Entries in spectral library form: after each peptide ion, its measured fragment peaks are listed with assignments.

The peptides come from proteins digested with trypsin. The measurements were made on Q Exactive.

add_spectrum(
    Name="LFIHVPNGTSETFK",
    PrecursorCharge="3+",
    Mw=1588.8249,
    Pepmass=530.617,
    ions=[(101.0706, 0.049), (102.0557, 0.216, "Imm-E"), (110.0719, 0.547, "Imm-H"), (120.0815, 1.000, "Imm-F"), (129.1027, 0.271, "y1-H2O"), (130.0866, 0.170, "y1-NH3"), (136.0759, 0.119), (147.1130, 0.242, "y1"), (166.0618, 0.114), (171.0769, 0.086, "internal-TS-H2O"), (175.1197, 0.125), (189.0875, 0.099, "internal-TS"), (199.1810, 0.131), (201.1238, 0.074), (204.1347, 0.085), (209.1405, 0.201, "internal-HV-CO"), (215.1397, 0.048), (217.0824, 0.074, "internal-SE"), (233.1653, 0.249, "a2"), (234.1236, 0.059), (237.1354, 0.176, "internal-HV"), (244.1660, 0.056), (251.1508, 0.283, "internal-IH"), (261.1592, 0.075, "b2"), (272.1716, 0.083), (276.1679, 0.069), (286.1772, 0.059), (294.1819, 0.079, "y2"), (317.1761, 0.070), (328.1516, 0.054), (350.2196, 0.188, "internal-IHV"), (395.2283, 0.094, "y3"), (398.2190, 0.335, "internal-FIH"), (497.2844, 0.073, "internal-FIHV"), (511.3035, 0.096, "b4"), (524.2742, 0.049, "y4"), (611.3030, 0.118, "y5"), (962.4614, 0.063, "y9-H2O"), (963.4437, 0.090, "y9-NH3"), (980.4668, 0.207, "y9")]
)
Certainty: 99%

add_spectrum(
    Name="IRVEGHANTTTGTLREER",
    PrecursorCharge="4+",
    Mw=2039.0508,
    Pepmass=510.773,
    ions=[(102.0558, 0.061, "Imm-E"), (110.0721, 0.627, "Imm-H"), (112.0877, 0.057, "Imm-R-NH3"), (115.0873, 0.047), (129.1028, 0.613), (130.0868, 0.135), (136.0762, 0.080), (147.1131, 0.098), (175.1200, 0.211, "y1"), (211.1444, 0.047), (226.1188, 0.050), (253.1665, 0.060, "b2-NH3"), (258.1453, 0.067), (276.1569, 0.058), (304.1631, 0.156, "y2"), (333.2000, 0.070), (446.6735, 0.040), (470.3085, 0.059, "a4"), (498.3035, 0.080, "b4"), (527.3301, 0.034, "a5"), (532.2845, 0.053), (555.3261, 0.394, "b5"), (572.2866, 0.037, "y4-NH3"), (576.3143, 0.184), (599.3768, 0.073), (630.8136, 0.069, "y11-NH3²⁺"), (631.3323, 0.046), (639.8234, 0.040), (664.3895, 1.000, "a6"), (687.3438, 0.054), (692.3832, 0.344, "b6"), (704.3684, 0.037), (801.4154, 0.078), (843.4327, 0.057, "y7-NH3"), (891.3360, 0.172), (961.5087, 0.096, "y8"), (1062.5582, 0.171, "y9"), (1163.6024, 0.172, "y10"), (1277.6359, 0.204, "y11"), (1348.6812, 0.333, "y12")]
)
Certainty: 99%

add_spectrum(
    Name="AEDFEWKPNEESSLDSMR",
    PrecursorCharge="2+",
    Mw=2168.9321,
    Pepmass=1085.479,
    ions=[(120.0801, 0.069, "Imm-F"), (129.1026, 0.196), (129.2956, 0.013), (159.0923, 0.141, "Imm-W"), (162.3950, 0.016), (170.0602, 0.036), (170.2703, 0.013), (173.0919, 0.022, "a2"), (175.1187, 0.040, "y1"), (201.0868, 0.091, "b2"), (235.1082, 0.062, "internal-DF-CO"), (263.1028, 0.085, "internal-DF"), (265.2653, 0.015), (277.1190, 0.031, "internal-FE"), (298.1557, 0.166), (315.1810, 0.096, "internal-WK"), (316.1145, 0.180, "b3"), (392.1458, 0.070, "internal-EDF"), (393.1913, 0.257, "y3"), (396.8913, 0.015), (435.1866, 0.073, "a4"), (442.4962, 0.034), (463.1856, 0.055, "b4"), (548.2082, 0.017), (564.2291, 0.021, "a5"), (574.2103, 0.019, "b5-H2O"), (592.2268, 0.035, "b5"), (795.3692, 0.044, "y7"), (924.4001, 0.030, "y8"), (1247.5378, 0.029, "y11-NH3"), (1264.5498, 1.000, "y11"), (1266.5432, 0.103), (1392.6135, 0.074), (1393.6360, 0.098), (1535.2416, 0.034), (1579.7200, 0.029)]
)
Certainty: 99%

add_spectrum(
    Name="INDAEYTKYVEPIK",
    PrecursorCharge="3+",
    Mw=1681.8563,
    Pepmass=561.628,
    ions=[(101.0708, 0.133), (102.0559, 0.221, "Imm-E"), (110.0720, 0.525), (120.0815, 0.568), (129.1028, 1.000, "y1-H2O"), (130.0865, 0.505, "y1-NH3"), (136.0761, 0.705, "Imm-Y"), (141.1027, 0.144), (147.1129, 0.648, "y1"), (159.0766, 0.169), (169.1338, 0.228), (175.1192, 0.315), (183.1137, 0.183), (183.1497, 0.476), (187.0719, 0.225), (202.0825, 0.121), (207.0990, 0.219), (211.1082, 0.103, "b2-NH3"), (211.1442, 0.184), (230.0777, 0.443), (230.1505, 0.191), (233.1328, 0.194), (252.1088, 0.101), (260.1971, 0.160, "y2"), (265.1193, 0.127), (272.1727, 0.585), (284.0885, 0.144), (301.1147, 0.283, "internal-NDA"), (316.1147, 0.133, "internal-DAE"), (357.2503, 0.653, "y3"), (401.1663, 0.169), (430.1578, 0.132, "internal-NDAE"), (468.2829, 0.224, "y4-H2O"), (520.2788, 0.095, "internal-KYVE"), (521.2812, 0.192), (748.4182, 0.222, "y6"), (810.3898, 0.131), (876.5212, 0.120, "y7"), (977.5634, 0.193, "y8"), (1140.6300, 0.118, "y9")]
)
Certainty: 99%